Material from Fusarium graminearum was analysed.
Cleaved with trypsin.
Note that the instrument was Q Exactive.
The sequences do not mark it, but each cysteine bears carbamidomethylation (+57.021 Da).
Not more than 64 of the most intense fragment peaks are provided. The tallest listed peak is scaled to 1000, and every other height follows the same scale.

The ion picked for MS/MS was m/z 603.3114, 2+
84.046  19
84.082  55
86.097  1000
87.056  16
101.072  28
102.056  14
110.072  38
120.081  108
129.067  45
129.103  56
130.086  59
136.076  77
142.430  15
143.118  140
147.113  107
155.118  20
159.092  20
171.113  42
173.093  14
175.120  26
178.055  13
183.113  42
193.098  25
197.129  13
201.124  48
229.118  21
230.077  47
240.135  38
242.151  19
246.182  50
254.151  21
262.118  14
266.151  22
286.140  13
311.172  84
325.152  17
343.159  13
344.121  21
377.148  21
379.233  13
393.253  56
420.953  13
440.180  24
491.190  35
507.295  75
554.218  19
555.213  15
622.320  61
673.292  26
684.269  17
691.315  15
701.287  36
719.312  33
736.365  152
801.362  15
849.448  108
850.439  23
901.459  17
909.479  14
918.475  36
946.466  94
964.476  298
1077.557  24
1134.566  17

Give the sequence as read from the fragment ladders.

A precursor at m/z 603.3114 with charge 2+ means a neutral mass of 1204.608 Da.

y series, read from the C-terminus, beginning at water plus a proton (19.018):
y1 147.113: +128.095 = K
y2 246.182: +99.069 = V
y3 393.253: +147.071 = F
y4 507.295: +114.042 = N
y5 622.320: +115.025 = D
y6 736.365: +114.045 = N
y7 849.448: +113.083 = L/I
y8 964.476: +115.028 = possibly D
y9 1077.557: +113.081 = L/I
y10 1134.566: +57.009 = G
Taking the last y ion from MH+ leaves 71.05 = A

b ladder, starting at 1.007 for a proton, read from the N-terminus:
b? 129.067: +128.060 = a gap that may be Q, or A + G (this step gives no order)
b? 242.151: +113.084 = L/I

From these steps alone: AGL<gap 115.028>LNDNFVK. Each L may be isoleucine.

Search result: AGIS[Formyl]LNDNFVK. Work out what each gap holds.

S[Formyl] weighs 115.027, for the gap of 115.028.
Calculated mass 1204.609 Da; observed 1204.608 Da.

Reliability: 90%
Peak annotations: 147.11 y1, 246.18 y2, 393.25 y3, 507.30 y4, 622.32 y5, 736.37 y6, 849.45 y7, 964.48 y8, 1077.56 y9, 1134.57 y10, 129.07 b2, 242.15 b3, 129.10 y1-H2O, 130.09 y1-NH3, 946.47 y8-H2O, 101.07 a2, 143.12 internal GI-CO, 171.11 internal GI, 201.12 internal IS[Formyl]-CO, 229.12 internal IS[Formyl], 230.08 internal ND, 262.12 internal NF, 286.14 internal GIS[Formyl], 344.12 internal NDN, 377.15 internal DNF, 491.19 internal NDNF, 84.08 Imm-K-NH3, 86.10 Imm-L/I, 87.06 Imm-N, 120.08 Imm-F